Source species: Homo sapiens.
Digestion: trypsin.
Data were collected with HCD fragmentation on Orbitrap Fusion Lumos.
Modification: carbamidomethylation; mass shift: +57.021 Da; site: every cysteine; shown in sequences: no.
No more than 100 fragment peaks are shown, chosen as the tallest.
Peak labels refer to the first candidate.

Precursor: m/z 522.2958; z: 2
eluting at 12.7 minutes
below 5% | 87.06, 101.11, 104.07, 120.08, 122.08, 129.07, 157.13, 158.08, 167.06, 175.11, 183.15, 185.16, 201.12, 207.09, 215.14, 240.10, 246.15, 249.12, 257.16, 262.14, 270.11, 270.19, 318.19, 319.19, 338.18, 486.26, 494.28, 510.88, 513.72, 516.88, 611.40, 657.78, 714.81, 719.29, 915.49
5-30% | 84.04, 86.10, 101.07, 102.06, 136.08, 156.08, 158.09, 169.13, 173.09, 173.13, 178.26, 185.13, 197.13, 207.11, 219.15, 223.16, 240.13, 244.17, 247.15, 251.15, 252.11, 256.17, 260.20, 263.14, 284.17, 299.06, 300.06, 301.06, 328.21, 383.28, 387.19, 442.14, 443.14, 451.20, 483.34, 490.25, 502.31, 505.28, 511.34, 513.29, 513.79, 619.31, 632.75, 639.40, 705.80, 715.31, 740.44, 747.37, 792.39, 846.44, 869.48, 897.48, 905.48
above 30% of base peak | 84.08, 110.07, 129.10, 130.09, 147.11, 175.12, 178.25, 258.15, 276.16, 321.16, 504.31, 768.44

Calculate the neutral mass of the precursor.
Taking the proton mass 1.00728 off the m/z and then multiplying by 2 gives 1042.577 Da.

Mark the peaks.
84.04 → Imm-E-H2O
84.08 → Imm-K-NH3
86.10 → Imm-L/I
101.07 → Imm-Q
101.11 → Imm-K
102.06 → Imm-E
129.10 → y1-H2O
130.09 → y1-NH3
147.11 → y1
258.15 → y2-H2O
270.19 → b2
276.16 → y2
383.28 → b3
387.19 → y3-H2O
483.34 → a4
511.34 → b4
513.29 → p-H2O^2
513.79 → p-NH3^2
611.40 → a5
639.40 → b5
740.44 → a6
768.44 → b6
869.48 → a7
897.48 → b7

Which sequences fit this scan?
#1 RLLQQEEK | 0.99

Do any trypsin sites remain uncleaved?
Yes; the enzyme missed 1, after R1.